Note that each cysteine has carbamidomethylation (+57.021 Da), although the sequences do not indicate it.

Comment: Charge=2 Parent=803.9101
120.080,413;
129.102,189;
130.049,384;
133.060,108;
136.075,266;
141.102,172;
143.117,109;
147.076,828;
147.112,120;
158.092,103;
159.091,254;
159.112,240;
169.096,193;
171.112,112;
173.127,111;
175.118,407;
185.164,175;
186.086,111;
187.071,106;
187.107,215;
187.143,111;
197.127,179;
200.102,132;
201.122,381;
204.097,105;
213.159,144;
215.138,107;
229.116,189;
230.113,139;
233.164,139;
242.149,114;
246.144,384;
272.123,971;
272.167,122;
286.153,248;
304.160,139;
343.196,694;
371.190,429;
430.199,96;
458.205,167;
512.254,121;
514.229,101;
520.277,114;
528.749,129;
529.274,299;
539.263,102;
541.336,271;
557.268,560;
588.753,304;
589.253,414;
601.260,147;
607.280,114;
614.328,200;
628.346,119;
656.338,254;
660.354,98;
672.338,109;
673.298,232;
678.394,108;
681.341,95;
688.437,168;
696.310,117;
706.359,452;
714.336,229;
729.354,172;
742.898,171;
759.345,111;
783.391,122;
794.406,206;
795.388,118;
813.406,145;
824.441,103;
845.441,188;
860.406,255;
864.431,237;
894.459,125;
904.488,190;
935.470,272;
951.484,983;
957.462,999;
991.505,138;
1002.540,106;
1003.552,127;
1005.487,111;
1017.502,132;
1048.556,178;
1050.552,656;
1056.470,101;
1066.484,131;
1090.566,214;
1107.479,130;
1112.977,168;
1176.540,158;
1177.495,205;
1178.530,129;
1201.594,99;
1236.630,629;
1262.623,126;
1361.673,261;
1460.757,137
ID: VGDVWVGSEHPVVVQ
Confidence in the match: 99%
Alternatives: none close
PTMs: none | Molecular formula: C73H111N19O22 | Calculated mass: 1605.8151 Da | Explained intensity: 40% | Bonds covered: 9 of 14
Interpreted peaks:
147.076,y1
246.144,y2
541.336,y5
678.394,y6
894.459,y8
951.484,y9
1050.552,y10
1236.630,y11
272.123,b3
371.190,b4
557.268,b5
656.338,b6
1066.484,b10
1361.673,b13
681.341,b13++
1460.757,b14
130.049,y1-NH3
229.116,y2-NH3
539.263,b5-H2O
672.338,b13-H2O++
129.102,a2
343.196,a4
529.274,a5
628.346,a6
159.091,imm W

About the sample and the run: Digestion was done with trypsin. Acquisition details: instrument Q Exactive, fragmentation HCD.